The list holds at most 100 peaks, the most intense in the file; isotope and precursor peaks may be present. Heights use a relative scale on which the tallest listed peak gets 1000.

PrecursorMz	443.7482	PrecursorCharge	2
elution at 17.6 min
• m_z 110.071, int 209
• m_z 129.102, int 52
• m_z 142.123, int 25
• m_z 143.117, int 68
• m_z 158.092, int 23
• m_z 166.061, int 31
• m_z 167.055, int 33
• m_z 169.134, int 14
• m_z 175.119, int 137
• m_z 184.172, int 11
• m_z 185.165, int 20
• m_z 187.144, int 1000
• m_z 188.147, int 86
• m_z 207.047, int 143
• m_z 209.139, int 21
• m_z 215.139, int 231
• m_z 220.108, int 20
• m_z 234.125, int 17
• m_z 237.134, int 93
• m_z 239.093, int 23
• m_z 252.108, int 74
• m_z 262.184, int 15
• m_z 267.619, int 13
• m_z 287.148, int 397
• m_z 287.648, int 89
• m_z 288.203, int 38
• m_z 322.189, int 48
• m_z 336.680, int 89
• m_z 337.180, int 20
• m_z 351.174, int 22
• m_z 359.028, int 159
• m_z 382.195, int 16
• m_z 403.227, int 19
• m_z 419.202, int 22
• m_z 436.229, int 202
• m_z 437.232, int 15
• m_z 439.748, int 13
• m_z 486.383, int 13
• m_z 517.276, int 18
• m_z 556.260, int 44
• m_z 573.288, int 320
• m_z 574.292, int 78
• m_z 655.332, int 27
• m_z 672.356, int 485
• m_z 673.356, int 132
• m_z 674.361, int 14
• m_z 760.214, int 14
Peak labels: 110.071 = H immonium, 158.092 = y1-NH3, 175.119 = y1, 187.144 = a2, 188.147 = a2 13C, 209.139 = internal VH-CO, 215.139 = b2, 237.134 = internal VH, 252.108 = internal HN, 287.148 = y4^2, 287.648 = y4^2 13C, 322.189 = y2, 336.680 = y5^2, 337.180 = y5^2 13C, 351.174 = internal VHN, 419.202 = y3-NH3, 436.229 = y3, 437.232 = y3 13C, 556.260 = y4-NH3, 573.288 = y4, 574.292 = y4 13C, 655.332 = y5-NH3, 672.356 = y5, 673.356 = y5 13C, 674.361 = y5 13C2
Leading candidate: TIVHNFR - near certain
Mods: none
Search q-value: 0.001
Protein match: NADP-dependent glyceraldehyde-3-phosphate dehydrogenase (PFDSM3638_03760, A0A5C0XP32)
Protein positions: 492-498
Protein's organism: Pyrococcus furiosus
Precursor neutral mass: 885.482 Da
Residues whose order the peaks leave open: T1-I2

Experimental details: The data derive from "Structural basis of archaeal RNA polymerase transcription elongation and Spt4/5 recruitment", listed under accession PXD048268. The specimen is from Pyrococcus furiosus. His-tag pulldown on MagneHis beads from lysed cells, acetone precipitation, SDS-PAGE with 23 gel slices, in-gel trypsin digestion, C18 nanoLC, Q Exactive HF DDA Top30; Mascot-merged results per lane. Experimental condition: material: His-tag affinity eluate from cell lysate; genotype: His-tagged rpoD (RNA polymerase subunit D); treatment: pulldown bait: His-tagged RNA polymerase; time: 12 hours growth; medium: half-strength SME with yeast extract, peptone, pyruvate; setting: 95 °C, anaerobic. Protease: trypsin. MS/MS acquired on Q Exactive HF.